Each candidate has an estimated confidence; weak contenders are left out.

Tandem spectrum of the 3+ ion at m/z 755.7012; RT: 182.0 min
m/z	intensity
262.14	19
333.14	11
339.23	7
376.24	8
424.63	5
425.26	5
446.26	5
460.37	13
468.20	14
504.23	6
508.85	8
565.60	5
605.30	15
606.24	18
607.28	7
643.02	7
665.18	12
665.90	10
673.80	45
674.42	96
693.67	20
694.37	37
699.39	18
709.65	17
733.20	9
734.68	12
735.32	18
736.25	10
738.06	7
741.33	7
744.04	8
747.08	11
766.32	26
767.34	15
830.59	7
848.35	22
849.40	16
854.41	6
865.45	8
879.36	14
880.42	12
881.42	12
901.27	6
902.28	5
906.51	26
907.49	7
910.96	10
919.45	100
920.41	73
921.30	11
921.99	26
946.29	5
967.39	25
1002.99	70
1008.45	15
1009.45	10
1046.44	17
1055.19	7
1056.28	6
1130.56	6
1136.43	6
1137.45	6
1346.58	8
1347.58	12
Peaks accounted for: 262.14 (y2); 333.14 (y3); 446.26 (y4); 606.24 (y5); 766.32 (y6); 879.36 (y7); 1008.45 (y8); 1136.43 (y9); 1346.58 (y11); 673.80 (y11++); 709.65 (y12++); 735.32 (b5); 848.35 (b6); 919.45 (b7); 460.37 (b7++); 830.59 (b13++); 967.39 (b15++); 1046.44 (b17++); 741.33 (b12-H2O++); 607.28 (y5 isotope); 736.25 (b5 isotope); 767.34 (y6 isotope); 920.41 (b7 isotope); 1009.45 (y8 isotope)
Interpretation: (+229.16)-SMDGDIAPLQEIC(+57.02)C(+57.02)LASR
How sure: 99%
PTMs: a TMT 6/10/11-plex tag on the N-terminus, carbamidomethylation on C13 and carbamidomethylation on C14 | Elemental formula: C90[13C]4H158N25[15N]O32S3 | Precursor mass error: +0.7 ppm | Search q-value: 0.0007 | Protein's organism: Homo sapiens | Neutral mass: 2264.082 Da | Cleavage: one end was not made by the enzyme

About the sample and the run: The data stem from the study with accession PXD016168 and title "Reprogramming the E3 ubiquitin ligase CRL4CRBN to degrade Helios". The sample was prepared from Homo sapiens. Sample conditions: run type: fraction series; strain: Jurkat; material: cells; health: T-cell acute lymphoblastic leukemia cell line; time: 4 hours; tmt channels: vehicle (DMSO) x3, ALV1 1 µM, ALV2 1 µM; fraction: 6. Digestion of the proteins employed trypsin. Acquisition details: instrument Orbitrap Fusion Lumos, fragmentation CID. Fragment masses are of low resolution, good to about 0.5 m/z.